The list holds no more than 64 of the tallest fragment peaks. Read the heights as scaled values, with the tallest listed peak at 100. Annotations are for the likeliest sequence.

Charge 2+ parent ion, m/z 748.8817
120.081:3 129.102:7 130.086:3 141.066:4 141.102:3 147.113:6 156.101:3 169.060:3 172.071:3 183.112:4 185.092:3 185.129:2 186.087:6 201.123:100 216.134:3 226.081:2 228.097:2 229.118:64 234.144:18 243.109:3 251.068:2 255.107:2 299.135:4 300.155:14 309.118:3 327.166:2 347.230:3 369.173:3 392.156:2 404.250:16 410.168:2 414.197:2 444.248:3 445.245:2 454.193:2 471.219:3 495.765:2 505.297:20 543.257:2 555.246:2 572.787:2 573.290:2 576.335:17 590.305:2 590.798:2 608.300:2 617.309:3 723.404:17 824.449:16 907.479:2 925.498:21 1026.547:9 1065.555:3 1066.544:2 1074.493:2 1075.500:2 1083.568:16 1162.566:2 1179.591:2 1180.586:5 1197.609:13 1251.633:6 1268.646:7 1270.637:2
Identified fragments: 120.081: F immonium | 129.102: y1-H2O | 130.086: y1-NH3 | 147.113: y1 | 172.071: int(NG) | 185.129: int(LA) | 186.087: int(AN) | 201.123: a2 | 216.134: y2-H2O | 229.118: b2 | 234.144: y2 | 243.109: int(ANG) | 300.155: b3 | 347.230: y3 | 404.250: y4 | 414.197: b4 | 454.193: b5-NH3 | 471.219: b5 | 505.297: y5 | 555.246: b6-NH3 | 576.335: y6 | 590.305: y12-H2O++ | 590.798: y12-NH3++ | 723.404: y7 | 824.449: y8 | 907.479: y9-H2O | 925.498: y9 | 1026.547: y10 | 1065.555: y11-H2O | 1066.544: y11-NH3 | 1075.500: b11-H2O | 1083.568: y11 | 1179.591: y12-H2O | 1180.586: y12-NH3 | 1197.609: y12 | 1268.646: y13
Putative peptide: DLANGTTTFATGLSK
Estimated probability: 0.99
Modifications: none
Elemental formula: C64H105N17O24
Theoretical neutral mass: 1495.7518 Da
Error: -2.0 ppm
Matched intensity: 86%
Backbone bonds with an ion: 13 of 14
From protein: Uncharacterized protein (D9Q98_002867, A0A9D4TUC4)

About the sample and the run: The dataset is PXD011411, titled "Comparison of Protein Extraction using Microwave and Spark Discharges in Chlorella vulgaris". Derived from Chlorella vulgaris. Sample details: material: whole cells; treatment: spark discharge; extract: pellet; time: directly processed. Protease: trypsin. Fragmentation was carried out by HCD, with Q Exactive as the instrument.